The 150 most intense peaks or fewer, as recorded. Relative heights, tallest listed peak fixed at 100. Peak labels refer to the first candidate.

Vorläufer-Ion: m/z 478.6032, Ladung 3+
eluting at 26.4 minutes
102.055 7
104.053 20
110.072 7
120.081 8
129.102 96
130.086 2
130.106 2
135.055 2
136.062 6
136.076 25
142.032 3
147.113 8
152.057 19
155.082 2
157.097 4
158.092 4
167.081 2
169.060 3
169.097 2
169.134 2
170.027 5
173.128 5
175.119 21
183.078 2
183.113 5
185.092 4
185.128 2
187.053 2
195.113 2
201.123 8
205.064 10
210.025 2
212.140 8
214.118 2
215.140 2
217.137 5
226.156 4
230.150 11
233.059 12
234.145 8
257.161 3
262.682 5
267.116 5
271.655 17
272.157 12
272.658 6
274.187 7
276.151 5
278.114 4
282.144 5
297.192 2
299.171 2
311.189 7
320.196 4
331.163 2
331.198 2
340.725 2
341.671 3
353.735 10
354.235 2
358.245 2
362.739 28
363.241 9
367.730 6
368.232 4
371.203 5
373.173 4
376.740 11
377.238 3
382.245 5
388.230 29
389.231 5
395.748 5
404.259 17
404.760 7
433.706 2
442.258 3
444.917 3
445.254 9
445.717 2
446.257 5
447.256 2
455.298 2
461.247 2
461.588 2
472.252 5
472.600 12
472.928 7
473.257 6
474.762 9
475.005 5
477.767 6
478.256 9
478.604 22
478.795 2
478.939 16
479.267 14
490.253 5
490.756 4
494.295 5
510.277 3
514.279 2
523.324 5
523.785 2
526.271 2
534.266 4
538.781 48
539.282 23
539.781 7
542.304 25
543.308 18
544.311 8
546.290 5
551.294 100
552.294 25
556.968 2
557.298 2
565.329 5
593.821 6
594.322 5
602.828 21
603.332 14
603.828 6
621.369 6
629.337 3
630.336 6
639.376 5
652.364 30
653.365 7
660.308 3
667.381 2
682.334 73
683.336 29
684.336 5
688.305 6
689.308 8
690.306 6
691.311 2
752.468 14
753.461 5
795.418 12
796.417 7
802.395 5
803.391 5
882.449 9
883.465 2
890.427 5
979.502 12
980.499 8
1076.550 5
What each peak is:
  175.12 y1
  274.19 y2
  388.23 y3
  551.29 y4
  276.15 y4(2+)
  682.33 y5
  341.67 y5(2+)
  795.42 y6
  882.45 y7
  979.50 y8
  490.25 y8(2+)
  1076.55 y9
  538.78 y9(2+)
  602.83 y10(2+)
  444.92 y11(3+)
  230.15 b2
  358.25 b3
  455.30 b4
  639.38 b6
  320.20 b6(2+)
  752.47 b7
  376.74 b7(2+)
  442.26 b8(2+)
  523.79 b9(2+)
  158.09 y1-17
  257.16 y2-17
  371.20 y3-17
  534.27 y4-17
  593.82 y10-18(2+)
  212.14 b2-18
  621.37 b6-18
  311.19 b6-18(2+)
  367.73 b7-18(2+)
  472.60 p-18(3+)
  472.93 p-17(3+)
  478.60 p(3+)
  157.10 int PS-28
  167.08 int PS-18
  173.13 int SL-28
  183.11 int SL-18
  185.09 int PS
  195.11 int PP
  201.12 int SL
  214.12 int NV
  226.16 int KP
  278.11 int YN
  282.14 int PPS
  526.27 int PPSLM
  104.05 immonium M
  136.08 immonium Y
  368.23 b7-18(2+)+i
  377.24 b7(2+)+i
  389.23 y3+i
  478.94 p(3+)+i
  490.76 y8(2+)+i
  539.28 y9(2+)+i
  539.78 y9(2+)+2i
  552.29 y4+i
  594.32 y10-18(2+)+i
  603.33 y10(2+)+i
  683.34 y5+i
  684.34 y5+2i
  796.42 y6+i
  980.50 y8+i
Putative peptide: TKKPPSLMYNVR
Match probability: 99%
Next best: -
Mods: none
Mass error: +1.2 ppm
Matched intensity: 54%
From protein: Nitric oxide-associated protein 1 (NOA1, Q8NC60)
Location: 679-690
Measured neutral mass: 1432.788 Da
Stretches of unproven order: none

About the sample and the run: The sample was taken from Homo sapiens. Protein cleavage by trypsin. Tandem mass spectra were obtained by HCD.